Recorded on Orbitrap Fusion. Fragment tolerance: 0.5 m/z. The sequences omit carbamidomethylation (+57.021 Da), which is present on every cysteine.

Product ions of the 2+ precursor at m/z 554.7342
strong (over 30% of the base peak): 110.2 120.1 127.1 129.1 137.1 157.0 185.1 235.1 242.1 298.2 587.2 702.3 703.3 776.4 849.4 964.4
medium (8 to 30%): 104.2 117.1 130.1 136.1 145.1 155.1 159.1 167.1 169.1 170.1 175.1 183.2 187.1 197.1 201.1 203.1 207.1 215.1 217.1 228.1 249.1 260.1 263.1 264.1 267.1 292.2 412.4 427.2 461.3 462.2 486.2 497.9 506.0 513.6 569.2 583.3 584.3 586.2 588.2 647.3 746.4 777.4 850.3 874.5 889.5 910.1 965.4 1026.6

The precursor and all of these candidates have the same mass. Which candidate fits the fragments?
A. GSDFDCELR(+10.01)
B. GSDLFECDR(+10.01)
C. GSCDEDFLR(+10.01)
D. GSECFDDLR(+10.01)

A, that is, GSDFDCELR(+10.01). Matching the b and y ions to the spectrum gives 9 for A, 5 for B, 4 for C and 4 for D.

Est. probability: 99%
Marked peaks: a2 (117.1), immonium F (120.1), b2-18 (127.1), b2 (145.1), y1-18 (167.1), y1 (185.1), b3-18 (242.1), b3 (260.1), y2 (298.2), y3 (427.2), y4-18 (569.2), y4 (587.2), y4 M+1 (588.2), y5 (702.3), y5 M+1 (703.3), y6 (849.4), y6 M+1 (850.3), y7 (964.4), y7 M+1 (965.4)